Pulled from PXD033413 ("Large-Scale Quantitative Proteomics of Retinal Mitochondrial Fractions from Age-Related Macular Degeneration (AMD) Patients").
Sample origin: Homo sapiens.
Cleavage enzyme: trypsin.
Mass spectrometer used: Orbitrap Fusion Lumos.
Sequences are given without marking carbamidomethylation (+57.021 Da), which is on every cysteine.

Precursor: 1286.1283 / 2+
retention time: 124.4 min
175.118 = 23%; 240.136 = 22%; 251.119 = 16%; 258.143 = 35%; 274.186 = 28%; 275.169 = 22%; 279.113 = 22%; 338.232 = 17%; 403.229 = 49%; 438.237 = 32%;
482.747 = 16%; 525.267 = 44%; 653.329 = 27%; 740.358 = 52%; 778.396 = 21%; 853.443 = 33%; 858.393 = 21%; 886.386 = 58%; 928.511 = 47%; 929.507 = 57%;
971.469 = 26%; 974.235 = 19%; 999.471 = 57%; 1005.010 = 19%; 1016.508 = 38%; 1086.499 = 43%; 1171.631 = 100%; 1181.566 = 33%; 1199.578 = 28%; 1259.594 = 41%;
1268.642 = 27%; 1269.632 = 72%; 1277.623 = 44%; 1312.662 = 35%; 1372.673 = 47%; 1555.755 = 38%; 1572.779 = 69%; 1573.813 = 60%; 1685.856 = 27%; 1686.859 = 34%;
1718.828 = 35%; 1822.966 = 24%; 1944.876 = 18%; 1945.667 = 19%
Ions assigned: 275.169 -> y2, 438.237 -> y3, 525.267 -> y4, 653.329 -> y5, 740.358 -> y6, 853.443 -> y7, 1016.508 -> y8, 1259.594 -> y10, 1372.673 -> y11, 1572.779 -> y13, 1685.856 -> y14, 1822.966 -> y15, 279.113 -> b2, 886.386 -> b8, 999.471 -> b9, 1086.499 -> b10, 1199.578 -> b11, 1312.662 -> b12, 1555.755 -> b14, 778.396 -> b14^2+, 1718.828 -> b15, 258.143 -> y2-NH3, 1181.566 -> b11-H2O, 251.119 -> a2, 858.393 -> a8, 1277.623 -> prec-NH3^2+, 1686.859 -> y14 M+1
Sequence: MFLGDNAHLSIINEYLSQSYQK
How sure: 99%
Chemical formula: C115H175N29O36S; Error: -2.1 ppm; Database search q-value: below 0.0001; Neutral mass: 2570.242 Da